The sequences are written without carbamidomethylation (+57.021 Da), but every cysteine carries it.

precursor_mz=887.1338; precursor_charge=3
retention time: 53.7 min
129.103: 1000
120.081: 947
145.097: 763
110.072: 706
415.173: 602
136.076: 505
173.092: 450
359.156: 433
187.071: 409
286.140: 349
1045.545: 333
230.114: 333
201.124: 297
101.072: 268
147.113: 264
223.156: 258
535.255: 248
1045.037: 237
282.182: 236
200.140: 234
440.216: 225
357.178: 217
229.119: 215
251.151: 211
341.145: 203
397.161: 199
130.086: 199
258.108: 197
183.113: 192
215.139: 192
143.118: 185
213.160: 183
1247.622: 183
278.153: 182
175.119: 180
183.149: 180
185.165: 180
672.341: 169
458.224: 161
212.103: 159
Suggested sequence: TAGEVLPTLSTNREQMLALVEQMK
Confidence: probable, 90%
Next best: -
PTMs: none | Chemical formula: C113H195N31O38S2 | Cleavages seen: 8 of 23 | Protein: Prefoldin subunit 2 (BOX15_Mlig000929g2, A0A267GCQ8) | Protein's organism: Macrostomum lignano | Residues the ladder does not order: T1-A2, P7-V20, E21-Q22
What each peak is: {"147.113": "y1", "278.153": "y2", "535.255": "y4", "1045.037": "y18++", "173.092": "b2", "230.114": "b3", "359.156": "b4", "458.224": "b5", "129.103": "y1-H2O", "130.086": "y1-NH3", "1045.545": "y9-NH3", "212.103": "b3-H2O", "341.145": "b4-H2O", "440.216": "b5-H2O", "145.097": "a2", "258.108": "internal-AGE", "286.140": "internal-GEV", "357.178": "internal-VEQ", "101.072": "imm. Q"}

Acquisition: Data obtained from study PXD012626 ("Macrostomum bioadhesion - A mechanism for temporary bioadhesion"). The sample originates from Macrostomum lignano. Experimental condition: strain: DV1. The proteins underwent trypsin digestion. Mass spectrometer Q Exactive, fragmentation HCD.